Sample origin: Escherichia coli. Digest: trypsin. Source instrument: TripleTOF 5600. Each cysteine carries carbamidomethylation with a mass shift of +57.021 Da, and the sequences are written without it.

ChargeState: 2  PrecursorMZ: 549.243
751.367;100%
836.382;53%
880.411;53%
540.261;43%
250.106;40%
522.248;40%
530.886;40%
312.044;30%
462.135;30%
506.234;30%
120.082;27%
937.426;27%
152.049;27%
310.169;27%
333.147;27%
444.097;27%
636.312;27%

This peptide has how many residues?
The peptide is 9 residues long.

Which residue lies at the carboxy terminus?
Arginine, i.e. R.

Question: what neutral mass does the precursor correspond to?
By the relation M = (m/z − 1.00728) × 2, M is 1096.471 Da.

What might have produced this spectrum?
CGEDLNYAR
Match probability: 99%
Alternatives: none in contention

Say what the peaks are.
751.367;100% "y6"
836.382;53% "?"
880.411;53% "y7"
540.261;43% "?"
250.106;40% "?"
522.248;40% "?"
530.886;40% "?"
312.044;30% "?"
462.135;30% "b4"
506.234;30% "y4-NH3"
120.082;27% "?"
937.426;27% "y8"
152.049;27% "?"
310.169;27% "y5-NH3 2+"
333.147;27% "?"
444.097;27% "?"
636.312;27% "?"

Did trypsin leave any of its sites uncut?
No site was missed.

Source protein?
Pyruvate kinase II (pykA, P21599), residues 200 to 208.

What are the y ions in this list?
y6, y7 and y8.